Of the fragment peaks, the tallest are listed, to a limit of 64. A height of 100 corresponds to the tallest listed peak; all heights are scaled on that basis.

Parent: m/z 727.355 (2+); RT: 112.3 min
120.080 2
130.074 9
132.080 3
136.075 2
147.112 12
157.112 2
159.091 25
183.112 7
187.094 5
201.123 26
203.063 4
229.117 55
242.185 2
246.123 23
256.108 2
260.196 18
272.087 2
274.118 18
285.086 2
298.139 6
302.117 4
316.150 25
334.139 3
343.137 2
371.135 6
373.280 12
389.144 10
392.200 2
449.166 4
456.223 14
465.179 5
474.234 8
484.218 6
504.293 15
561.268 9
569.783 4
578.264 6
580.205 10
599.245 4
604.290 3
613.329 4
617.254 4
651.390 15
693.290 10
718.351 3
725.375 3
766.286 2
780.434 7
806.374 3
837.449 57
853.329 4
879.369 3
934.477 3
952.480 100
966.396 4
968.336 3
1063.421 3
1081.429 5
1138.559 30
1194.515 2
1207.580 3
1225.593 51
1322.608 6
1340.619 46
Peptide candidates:
#1 IDSWDGEFMIIK - near certain
PTMs: none | Elemental formula: C67H100N14O20S | Bonds covered: 10 of 11 | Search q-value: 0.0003 | Precursor neutral mass: 1452.695 Da | Residues whose order the peaks leave open: F8-M9
Peaks accounted for: 120.080 Imm-F, 147.112 y(1), 159.091 Imm-W, 201.123 a(2), 229.117 b(2), 242.185 y(2)-H2O, 246.123 int(SW-CO), 256.108 int(SW-H2O), 260.196 y(2), 274.118 int(SW), 298.139 b(3)-H2O, 316.150 b(3), 334.139 int(GEF), 371.135 int(DSW-H2O), 373.280 y(3), 389.144 int(DSW), 392.200 int(FMI), 449.166 int(DGEF), 465.179 int(GEFM), 484.218 b(4)-H2O, 561.268 y(9)-NH3(2+), 569.783 y(9)(2+), 599.245 b(5)-H2O, 604.290 y(10)-H2O(2+), 617.254 b(5), 651.390 y(5), 718.351 p-H2O(2+), 780.434 y(6), 837.449 y(7), 934.477 y(8)-H2O, 952.480 y(8), 1063.421 b(9)-H2O, 1081.429 b(9), 1138.559 y(9), 1194.515 b(10), 1207.580 y(10)-H2O, 1225.593 y(10), 1322.608 y(11)-H2O, 1340.619 y(11)

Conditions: The peptides come from proteins digested with trypsin. Spectra were acquired on LTQ Orbitrap Elite.